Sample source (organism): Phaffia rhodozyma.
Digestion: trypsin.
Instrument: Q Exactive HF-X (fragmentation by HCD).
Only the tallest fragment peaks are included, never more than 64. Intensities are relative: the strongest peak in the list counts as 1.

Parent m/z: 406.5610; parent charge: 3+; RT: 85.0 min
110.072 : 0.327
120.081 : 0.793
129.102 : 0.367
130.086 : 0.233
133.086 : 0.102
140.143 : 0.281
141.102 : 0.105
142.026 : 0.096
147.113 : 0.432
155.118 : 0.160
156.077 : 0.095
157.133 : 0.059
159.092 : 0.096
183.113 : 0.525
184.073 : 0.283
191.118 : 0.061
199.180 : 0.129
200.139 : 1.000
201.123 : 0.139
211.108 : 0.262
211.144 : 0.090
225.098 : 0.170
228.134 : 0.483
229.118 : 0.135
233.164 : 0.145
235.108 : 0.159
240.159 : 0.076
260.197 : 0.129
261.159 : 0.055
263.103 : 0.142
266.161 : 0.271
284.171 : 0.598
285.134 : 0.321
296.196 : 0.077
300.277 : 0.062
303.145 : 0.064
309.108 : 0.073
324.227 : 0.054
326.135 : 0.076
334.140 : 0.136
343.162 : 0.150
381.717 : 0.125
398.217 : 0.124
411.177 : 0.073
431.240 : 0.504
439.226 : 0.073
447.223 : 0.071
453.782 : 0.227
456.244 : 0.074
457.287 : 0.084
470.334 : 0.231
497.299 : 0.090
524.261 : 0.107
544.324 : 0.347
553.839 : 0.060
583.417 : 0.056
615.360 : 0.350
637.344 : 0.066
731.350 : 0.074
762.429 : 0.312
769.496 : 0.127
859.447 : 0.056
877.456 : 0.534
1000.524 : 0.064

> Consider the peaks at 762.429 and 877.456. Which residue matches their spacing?
A gap of 115.027 fits aspartate (D), residue mass 115.027.

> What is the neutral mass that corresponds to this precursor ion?
1216.661 Da, the result of (m/z minus 1.00728) times 3.

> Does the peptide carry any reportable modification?
No reportable modification.

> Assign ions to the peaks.
y1 (147.113), y2 (284.171), y3 (431.240), y4 (544.324), y5 (615.360), y6 (762.429), y6++ (381.717), y7 (877.456), b2 (228.134), b4 (456.244), y1-H2O (129.102), y1-NH3 (130.086), y2-H2O (266.161), y7-H2O (859.447), b2-NH3 (211.108), a2 (200.139), int ID-CO (201.123), int ID (229.118), int LF-CO (233.164), int DF-CO (235.108), int LF (261.159), int DF (263.103), int FH (285.134), int DFA (334.140), int NID (343.162), int LFH (398.217), int IDFA (447.223), H immonium (110.072), F immonium (120.081)

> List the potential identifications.
LNIDFALFHK
Estimated confidence: confident, 99%

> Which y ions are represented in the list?
y1, y2, y3, y4, y5, y6 and y7.

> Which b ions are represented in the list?
b2 and b4.